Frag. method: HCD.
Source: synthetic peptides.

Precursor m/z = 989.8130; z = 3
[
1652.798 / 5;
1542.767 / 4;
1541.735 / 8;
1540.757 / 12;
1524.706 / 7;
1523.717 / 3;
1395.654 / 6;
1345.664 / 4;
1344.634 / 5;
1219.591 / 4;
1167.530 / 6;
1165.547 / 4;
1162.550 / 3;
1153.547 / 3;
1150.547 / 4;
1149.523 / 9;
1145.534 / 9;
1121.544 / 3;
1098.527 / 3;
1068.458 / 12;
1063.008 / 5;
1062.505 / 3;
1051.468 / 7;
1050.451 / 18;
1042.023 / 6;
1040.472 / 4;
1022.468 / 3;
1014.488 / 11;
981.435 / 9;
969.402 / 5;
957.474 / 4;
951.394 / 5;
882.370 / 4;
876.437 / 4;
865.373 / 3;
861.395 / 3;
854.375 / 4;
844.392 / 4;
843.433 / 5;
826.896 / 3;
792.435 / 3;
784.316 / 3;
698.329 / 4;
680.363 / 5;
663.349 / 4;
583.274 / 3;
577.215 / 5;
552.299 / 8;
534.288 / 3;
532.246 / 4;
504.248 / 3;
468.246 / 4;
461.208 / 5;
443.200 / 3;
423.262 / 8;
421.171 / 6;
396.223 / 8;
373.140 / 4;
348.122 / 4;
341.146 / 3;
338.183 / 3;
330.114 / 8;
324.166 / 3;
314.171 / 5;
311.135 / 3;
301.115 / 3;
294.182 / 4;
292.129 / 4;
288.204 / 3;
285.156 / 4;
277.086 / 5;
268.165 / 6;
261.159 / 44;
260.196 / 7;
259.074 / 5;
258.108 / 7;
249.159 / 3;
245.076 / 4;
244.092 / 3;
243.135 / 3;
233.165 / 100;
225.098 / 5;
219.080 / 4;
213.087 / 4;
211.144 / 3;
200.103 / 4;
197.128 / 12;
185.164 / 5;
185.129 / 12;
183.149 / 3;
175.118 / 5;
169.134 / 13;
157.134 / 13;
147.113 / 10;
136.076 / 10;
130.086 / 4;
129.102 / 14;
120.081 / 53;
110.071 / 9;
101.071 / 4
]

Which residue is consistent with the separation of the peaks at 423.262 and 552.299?
The gap amounts to 129.037; the matching residue is glutamate (E) at residue mass 129.043.

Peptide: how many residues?
Residue count: 26.

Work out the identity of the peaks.
101.071 imm Q; 110.071 imm H; 120.081 imm F; 129.102 y1-H2O; 130.086 y1-NH3; 136.076 imm Y; 147.113 y1; 169.134 internal-VP-CO; 197.128 internal-VP; 200.103 internal-AQ; 225.098 internal-HS; 233.165 a2; 244.092 internal-QD; 245.076 internal-DE; 258.108 internal-QE; 260.196 y2; 261.159 b2; 268.165 internal-PVA; 285.156 internal-VGQ; 292.129 internal-YQ; 301.115 internal-GQD; 324.166 internal-HSV; 338.183 internal-SLH; 373.140 internal-QDE; 396.223 internal-PVAQ; 421.171 internal-YQE; 423.262 y3; 534.288 y4-H2O; 552.299 y4; 680.363 y5; 843.433 y6; 957.474 y7; 1014.488 y8; 1063.008 b20 2+; 1145.534 y9; 1344.634 y11; 1523.717 y13-NH3; 1524.706 b14; 1540.757 y13

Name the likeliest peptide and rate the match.
FIVGQDEDSLHSVPVAQMGNYQEYLK
Match confidence: 99%
Lower-ranked matches: none in contention

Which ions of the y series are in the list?
y1, y2, y3, y4, y5, y6, y7, y8, y9, y11 and y13.

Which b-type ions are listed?
b2, b14 and b20.